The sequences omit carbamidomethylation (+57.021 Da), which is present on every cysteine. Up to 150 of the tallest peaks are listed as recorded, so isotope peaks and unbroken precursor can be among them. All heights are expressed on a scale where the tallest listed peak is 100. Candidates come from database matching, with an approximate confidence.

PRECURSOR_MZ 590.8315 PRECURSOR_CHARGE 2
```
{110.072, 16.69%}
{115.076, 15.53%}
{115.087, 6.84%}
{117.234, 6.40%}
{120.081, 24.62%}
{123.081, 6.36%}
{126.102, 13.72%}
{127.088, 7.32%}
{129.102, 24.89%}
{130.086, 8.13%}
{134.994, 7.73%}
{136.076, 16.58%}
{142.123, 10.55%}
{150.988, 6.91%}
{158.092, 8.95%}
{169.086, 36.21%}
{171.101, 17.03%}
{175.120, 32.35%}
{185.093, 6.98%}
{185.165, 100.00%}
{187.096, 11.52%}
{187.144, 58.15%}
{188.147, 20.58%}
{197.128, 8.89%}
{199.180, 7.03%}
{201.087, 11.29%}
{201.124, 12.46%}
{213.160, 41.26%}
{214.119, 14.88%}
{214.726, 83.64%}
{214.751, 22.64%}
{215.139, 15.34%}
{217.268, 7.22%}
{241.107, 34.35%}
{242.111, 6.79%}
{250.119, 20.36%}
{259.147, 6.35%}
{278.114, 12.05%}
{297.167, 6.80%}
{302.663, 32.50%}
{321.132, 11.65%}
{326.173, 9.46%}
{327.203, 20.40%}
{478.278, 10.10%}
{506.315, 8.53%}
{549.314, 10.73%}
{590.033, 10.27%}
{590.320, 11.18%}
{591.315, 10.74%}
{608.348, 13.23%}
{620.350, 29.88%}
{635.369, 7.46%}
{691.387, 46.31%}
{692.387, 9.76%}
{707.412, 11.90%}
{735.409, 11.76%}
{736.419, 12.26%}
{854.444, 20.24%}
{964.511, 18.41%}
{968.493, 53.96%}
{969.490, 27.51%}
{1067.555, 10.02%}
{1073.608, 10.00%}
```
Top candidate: IVNYAAAFGVR
P(correct): 99%
Formula: C55H85N15O14
Calculated monoisotopic mass: 1179.6400 Da
Intensity explained: 40%
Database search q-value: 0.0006
Protein: Beta-hexosaminidase (LOC100827516, I1H7Z8)
Residues: 259-269
Stretches of unproven order: F8-V10
Peak assignments:
175.12  y1 +R
478.28  y4 +FGV
549.31  y5 +A
620.35  y6 +A
691.39  y7 +A
854.44  y8 +Y
968.49  y9 +N
1067.56  y10 +V
213.16  b2 +IV
327.20  b3 +N
158.09  y1-NH3
185.17  a2
214.12  AAA internal
120.08  imm(F)
136.08  imm(Y)
692.39  y7 iso1
969.49  y9 iso1

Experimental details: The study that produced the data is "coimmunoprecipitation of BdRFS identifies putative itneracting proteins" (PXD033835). The sample is from Brachypodium distachyon. Sample details: material: leaf; health: healthy; extract: co-immunoprecipitation eluate, in-gel trypsin digest. The digestion used trypsin. Tandem mass spectra were obtained on Q Exactive HF by means of HCD fragmentation.